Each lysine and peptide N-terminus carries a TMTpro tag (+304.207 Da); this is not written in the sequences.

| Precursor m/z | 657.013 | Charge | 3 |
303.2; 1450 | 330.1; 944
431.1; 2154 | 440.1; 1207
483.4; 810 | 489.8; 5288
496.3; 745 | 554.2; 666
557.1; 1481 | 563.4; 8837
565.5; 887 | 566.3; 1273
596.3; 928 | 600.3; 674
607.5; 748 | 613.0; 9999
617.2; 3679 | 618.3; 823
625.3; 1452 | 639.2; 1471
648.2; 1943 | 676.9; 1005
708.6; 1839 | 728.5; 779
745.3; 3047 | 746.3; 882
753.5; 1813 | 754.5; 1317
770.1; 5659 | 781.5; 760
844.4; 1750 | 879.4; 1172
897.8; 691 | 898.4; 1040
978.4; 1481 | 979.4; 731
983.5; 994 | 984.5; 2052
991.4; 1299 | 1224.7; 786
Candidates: {"GFSPADVFVQWQQR": "confident, 99%"}
Elemental formula: C85[13C]7H134N22[15N]2O24; Theoretical neutral mass: 1968.0178 Da; Explained intensity: 73%; Cleavages seen: 10 of 13; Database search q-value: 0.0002; Observed mass: 1968.017 Da
Identified fragments: y2 (303.2) | y3 (431.1) | b7++ (489.8) | y7++ (496.3) | b8-H2O++ (554.2) | b8++ (563.4) | b3 (596.3) | y4-NH3 (600.3) | b9++ (613.0) | y4 (617.2) | y4 M+1 (618.3) | y10++ (639.2) | b10++ (676.9) | y5 (745.3) | y5 M+1 (746.3) | b11++ (770.1) | y6 (844.4) | b6 (879.4) | b13++ (898.4) | b7 (978.4) | b7 M+1 (979.4) | y7 (991.4) | b9 (1224.7)

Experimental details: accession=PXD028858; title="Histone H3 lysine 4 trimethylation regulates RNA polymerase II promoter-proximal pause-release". Source species: Mus musculus. The sample: strain: E14 embryonic stem cells, DPY30-mAID; material: cells; extract: immunoprecipitate; mixed conditions: vehicle (DMSO) 0 h and auxin 8 h; anti-RNA polymerase II and IgG control pull-downs. Proteins were cut into peptides with trypsin. Setup: Orbitrap Fusion Lumos, CID. The fragment scans are low resolution (about ±0.5 m/z).